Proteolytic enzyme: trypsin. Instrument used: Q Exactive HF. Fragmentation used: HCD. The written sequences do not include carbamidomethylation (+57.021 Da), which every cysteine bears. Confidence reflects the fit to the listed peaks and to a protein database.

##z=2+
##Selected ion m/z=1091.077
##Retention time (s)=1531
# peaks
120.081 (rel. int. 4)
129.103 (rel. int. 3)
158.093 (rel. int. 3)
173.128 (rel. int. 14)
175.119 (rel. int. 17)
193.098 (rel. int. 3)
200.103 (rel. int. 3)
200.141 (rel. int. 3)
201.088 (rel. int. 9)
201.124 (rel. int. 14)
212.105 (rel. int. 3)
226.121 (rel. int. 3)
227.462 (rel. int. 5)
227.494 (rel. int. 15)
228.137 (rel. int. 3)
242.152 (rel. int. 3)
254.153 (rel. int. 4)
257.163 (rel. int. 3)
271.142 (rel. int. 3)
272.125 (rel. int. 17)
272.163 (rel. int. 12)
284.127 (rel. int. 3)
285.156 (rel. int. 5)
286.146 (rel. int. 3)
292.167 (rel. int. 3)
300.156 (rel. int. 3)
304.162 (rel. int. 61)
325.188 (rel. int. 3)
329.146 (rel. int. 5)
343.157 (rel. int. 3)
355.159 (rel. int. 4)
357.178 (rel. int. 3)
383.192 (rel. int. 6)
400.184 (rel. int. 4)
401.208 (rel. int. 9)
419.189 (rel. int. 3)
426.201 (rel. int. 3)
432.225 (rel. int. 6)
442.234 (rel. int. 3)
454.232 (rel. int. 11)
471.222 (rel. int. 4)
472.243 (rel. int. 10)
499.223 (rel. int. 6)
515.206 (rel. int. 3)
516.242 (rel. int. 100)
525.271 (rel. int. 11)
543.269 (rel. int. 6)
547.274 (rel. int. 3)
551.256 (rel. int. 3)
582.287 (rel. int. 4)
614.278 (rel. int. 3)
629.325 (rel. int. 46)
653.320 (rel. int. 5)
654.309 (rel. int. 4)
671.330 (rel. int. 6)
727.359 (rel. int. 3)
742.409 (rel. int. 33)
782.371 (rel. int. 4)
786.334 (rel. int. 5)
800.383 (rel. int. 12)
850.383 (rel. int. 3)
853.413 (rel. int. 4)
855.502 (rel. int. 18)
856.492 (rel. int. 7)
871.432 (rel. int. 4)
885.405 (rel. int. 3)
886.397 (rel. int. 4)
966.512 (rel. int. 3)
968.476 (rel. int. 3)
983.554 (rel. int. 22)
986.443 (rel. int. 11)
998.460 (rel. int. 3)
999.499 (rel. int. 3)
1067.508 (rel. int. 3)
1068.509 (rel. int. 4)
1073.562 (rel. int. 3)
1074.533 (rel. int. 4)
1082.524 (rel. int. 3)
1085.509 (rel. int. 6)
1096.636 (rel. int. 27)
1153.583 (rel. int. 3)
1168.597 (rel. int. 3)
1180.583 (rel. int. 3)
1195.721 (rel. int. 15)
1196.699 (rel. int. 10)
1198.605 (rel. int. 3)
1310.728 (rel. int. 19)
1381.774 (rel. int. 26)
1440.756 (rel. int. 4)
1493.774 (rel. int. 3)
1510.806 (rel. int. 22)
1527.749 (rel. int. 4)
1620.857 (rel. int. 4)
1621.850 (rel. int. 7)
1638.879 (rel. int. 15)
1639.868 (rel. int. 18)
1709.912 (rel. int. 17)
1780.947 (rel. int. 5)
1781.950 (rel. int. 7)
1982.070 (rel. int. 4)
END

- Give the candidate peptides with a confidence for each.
  * TVAEAAQEADVIQILLPDER, probability 0.99

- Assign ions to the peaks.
  * 158.093 = y1-NH3
* 173.128 = a2
* 175.119 = y1
* 200.103 = AQ internal
* 201.088 = AE internal
* 201.124 = b2
* 242.152 = IQ internal
* 254.153 = b3-H2O
* 271.142 = AAQ internal
* 272.125 = AEA internal
* 272.163 = b3
* 286.146 = y2-H2O
* 300.156 = VAE internal
* 304.162 = y2
* 329.146 = AQE internal
* 383.192 = b4-H2O
* 400.184 = EAAQ internal
* 401.208 = b4
* 419.189 = y3
* 454.232 = b5-H2O
* 472.243 = b5
* 499.223 = y4-NH3
* 516.242 = y4
* 525.271 = b6-H2O
* 543.269 = b6
* 629.325 = y5
* 653.320 = b7-H2O
* 654.309 = b7-NH3
* 671.330 = b7
* 742.409 = y6
* 782.371 = b8-H2O
* 800.383 = b8
* 853.413 = b9-H2O
* 855.502 = y7
* 871.432 = b9
* 966.512 = y8-NH3
* 983.554 = y8
* 986.443 = b10
* 1067.508 = b11-H2O
* 1068.509 = b11-H2O iso1
* 1085.509 = b11
* 1096.636 = y9
* 1180.583 = b12-H2O
* 1195.721 = y10
* 1198.605 = b12
* 1310.728 = y11
* 1381.774 = y12
* 1493.774 = y13-NH3
* 1510.806 = y13
* 1620.857 = y14-H2O
* 1621.850 = y14-NH3
* 1638.879 = y14
* 1709.912 = y15
* 1780.947 = y16
* 1781.950 = y16 iso1

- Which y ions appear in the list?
  y1, y2, y3, y4, y5, y6, y7, y8, y9, y10, y11, y12, y13, y14, y15 and y16.

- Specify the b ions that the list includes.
  b2, b3, b4, b5, b6, b7, b8, b9, b10, b11 and b12.

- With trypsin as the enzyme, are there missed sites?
  It has none.